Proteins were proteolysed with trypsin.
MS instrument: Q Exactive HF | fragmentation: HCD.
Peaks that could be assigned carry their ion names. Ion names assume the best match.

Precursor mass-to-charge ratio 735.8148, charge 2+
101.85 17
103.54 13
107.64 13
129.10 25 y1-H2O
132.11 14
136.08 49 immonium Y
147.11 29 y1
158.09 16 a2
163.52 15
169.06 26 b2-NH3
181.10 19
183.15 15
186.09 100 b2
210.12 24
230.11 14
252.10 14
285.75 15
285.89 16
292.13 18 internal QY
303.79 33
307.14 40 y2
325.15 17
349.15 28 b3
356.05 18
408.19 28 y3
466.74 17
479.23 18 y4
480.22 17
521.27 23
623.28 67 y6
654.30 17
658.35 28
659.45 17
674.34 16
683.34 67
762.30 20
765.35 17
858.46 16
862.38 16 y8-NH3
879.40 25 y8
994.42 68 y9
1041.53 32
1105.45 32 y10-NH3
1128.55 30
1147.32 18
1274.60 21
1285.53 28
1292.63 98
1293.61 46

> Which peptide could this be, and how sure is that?
GQYQDQQGSATC[+57.0215]K (prob. 0.99)

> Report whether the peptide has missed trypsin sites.
No site was missed.